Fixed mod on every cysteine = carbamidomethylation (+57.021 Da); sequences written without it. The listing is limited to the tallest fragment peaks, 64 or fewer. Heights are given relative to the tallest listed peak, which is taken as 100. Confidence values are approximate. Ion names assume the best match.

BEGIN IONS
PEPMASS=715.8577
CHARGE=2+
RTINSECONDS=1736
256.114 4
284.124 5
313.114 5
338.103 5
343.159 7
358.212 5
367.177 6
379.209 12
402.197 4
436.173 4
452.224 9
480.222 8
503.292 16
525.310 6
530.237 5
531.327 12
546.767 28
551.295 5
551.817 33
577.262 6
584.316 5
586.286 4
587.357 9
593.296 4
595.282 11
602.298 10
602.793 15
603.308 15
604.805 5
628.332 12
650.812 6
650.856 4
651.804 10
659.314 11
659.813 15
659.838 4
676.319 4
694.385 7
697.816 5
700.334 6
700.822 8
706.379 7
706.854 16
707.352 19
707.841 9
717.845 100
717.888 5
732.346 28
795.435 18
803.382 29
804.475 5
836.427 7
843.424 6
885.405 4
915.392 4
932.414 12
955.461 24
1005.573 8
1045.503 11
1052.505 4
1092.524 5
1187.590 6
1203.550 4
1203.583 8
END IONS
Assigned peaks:
379.21,y3
402.20,y7^2+
595.28,y5
602.30,y11^2+
628.33,b6
659.31,y12^2+
659.81,y12^2+ M+1
706.85,precursor-18^2+
707.35,precursor-17^2+
732.35,y6
803.38,y7
836.43,b8
915.39,y8-17
932.41,y8
1045.50,y9
1052.51,b10
1203.58,y11
Candidates:
- INGTLEAHTN(deam)GFR (prob. 99%)
Mods: deamidation on N10
Formula: C61H95N19O21
Theoretical neutral mass: 1429.6950 Da
Precursor error: +4.1 ppm
Intensity explained: 31%
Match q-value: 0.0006
Observed mass: 1429.701 Da
Order taken from the database: G3-T4, T9-N10, G11-R13

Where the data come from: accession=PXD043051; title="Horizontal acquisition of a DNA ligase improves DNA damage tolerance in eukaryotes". The sample material stems from Adineta vaga. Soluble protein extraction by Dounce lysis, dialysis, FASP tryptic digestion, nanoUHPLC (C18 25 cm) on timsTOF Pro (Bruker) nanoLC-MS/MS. Conditions of this sample: material: whole animal soluble protein extract. Digestion of the proteins employed trypsin. Instrument used: timsTOF Pro.